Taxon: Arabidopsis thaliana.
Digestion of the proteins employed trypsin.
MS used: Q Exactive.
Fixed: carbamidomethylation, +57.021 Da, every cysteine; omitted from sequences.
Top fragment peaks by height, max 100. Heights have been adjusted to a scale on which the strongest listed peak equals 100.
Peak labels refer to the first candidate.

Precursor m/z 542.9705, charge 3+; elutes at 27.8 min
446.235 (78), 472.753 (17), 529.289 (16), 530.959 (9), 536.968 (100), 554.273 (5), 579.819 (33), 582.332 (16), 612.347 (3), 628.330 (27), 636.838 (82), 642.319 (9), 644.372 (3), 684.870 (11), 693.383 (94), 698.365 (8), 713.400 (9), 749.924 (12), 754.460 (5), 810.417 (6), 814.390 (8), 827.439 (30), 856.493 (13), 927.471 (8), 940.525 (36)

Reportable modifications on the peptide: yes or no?
No modifications to list.

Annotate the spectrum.
| m/z | ion |
|---|---|
| 446.235 | y4 |
| 472.753 | y8(2+) |
| 529.289 | y9(2+) |
| 579.819 | y10(2+) |
| 636.838 | y11(2+) |
| 693.383 | y12(2+) |
| 749.924 | y13(2+) |
| 814.390 | y7-17 |
| 927.471 | y8-17 |
| 628.330 | y11-17(2+) |
| 684.870 | y12-17(2+) |
| 582.332 | b10-18(2+) |
| 536.968 | parent-18(3+) |

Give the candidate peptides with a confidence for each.
1) QLINTLLNRDPSSR, 0.99

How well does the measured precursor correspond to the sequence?
The calculated m/z is 542.9689, so the error is +2.9 ppm.

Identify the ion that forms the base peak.
m/z 536.968 = parent-18(3+); the whole peptide after loss of water.

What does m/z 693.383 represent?
The ion observed at m/z 693.383 is y12(2+). It represents the last 12 residues (INTLLNRDPSSR), charge 2+.